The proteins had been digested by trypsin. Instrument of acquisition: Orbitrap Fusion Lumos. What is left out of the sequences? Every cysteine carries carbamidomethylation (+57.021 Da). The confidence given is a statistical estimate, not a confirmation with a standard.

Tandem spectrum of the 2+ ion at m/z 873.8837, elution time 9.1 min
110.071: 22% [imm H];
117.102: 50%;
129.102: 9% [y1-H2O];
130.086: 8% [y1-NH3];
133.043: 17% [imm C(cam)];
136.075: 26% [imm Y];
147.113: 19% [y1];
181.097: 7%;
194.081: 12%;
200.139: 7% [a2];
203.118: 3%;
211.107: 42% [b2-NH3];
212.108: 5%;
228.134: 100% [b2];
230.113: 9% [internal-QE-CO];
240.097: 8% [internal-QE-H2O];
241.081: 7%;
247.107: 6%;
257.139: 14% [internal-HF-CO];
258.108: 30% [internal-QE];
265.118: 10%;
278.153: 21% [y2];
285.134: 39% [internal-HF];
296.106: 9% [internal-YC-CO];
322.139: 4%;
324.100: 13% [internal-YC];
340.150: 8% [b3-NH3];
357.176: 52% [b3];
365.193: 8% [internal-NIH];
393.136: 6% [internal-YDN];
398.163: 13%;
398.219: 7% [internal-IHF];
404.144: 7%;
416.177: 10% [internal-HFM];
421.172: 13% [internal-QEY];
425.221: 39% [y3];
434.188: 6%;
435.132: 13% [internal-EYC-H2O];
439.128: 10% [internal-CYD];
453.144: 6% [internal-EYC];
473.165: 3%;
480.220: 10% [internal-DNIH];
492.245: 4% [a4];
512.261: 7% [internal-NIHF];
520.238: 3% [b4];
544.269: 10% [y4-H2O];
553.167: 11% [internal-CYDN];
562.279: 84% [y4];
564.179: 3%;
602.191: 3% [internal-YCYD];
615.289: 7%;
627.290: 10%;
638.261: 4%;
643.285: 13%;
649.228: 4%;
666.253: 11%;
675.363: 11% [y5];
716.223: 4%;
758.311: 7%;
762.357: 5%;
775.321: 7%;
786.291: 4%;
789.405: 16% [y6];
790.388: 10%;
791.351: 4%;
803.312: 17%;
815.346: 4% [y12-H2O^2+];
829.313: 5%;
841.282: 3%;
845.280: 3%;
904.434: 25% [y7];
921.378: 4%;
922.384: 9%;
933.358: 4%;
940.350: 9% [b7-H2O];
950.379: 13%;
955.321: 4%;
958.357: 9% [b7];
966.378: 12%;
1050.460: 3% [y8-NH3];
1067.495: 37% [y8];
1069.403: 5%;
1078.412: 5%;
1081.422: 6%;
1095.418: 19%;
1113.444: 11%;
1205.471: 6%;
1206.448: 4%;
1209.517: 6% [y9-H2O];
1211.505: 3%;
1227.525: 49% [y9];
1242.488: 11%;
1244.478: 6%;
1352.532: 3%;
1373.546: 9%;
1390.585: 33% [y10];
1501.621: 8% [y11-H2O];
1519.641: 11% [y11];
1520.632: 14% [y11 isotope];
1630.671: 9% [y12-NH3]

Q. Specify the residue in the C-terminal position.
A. K, lysine.

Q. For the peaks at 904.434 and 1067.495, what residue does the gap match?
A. Subtraction gives 163.061, which matches the residue mass of tyrosine (Y) (163.063).

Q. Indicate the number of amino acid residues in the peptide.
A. The peptide is 13 residues long.

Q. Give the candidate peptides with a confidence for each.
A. VQEYCYDNIHFMK - 0.99

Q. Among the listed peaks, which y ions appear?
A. y1, y2, y3, y4, y5, y6, y7, y8, y9, y10 and y11.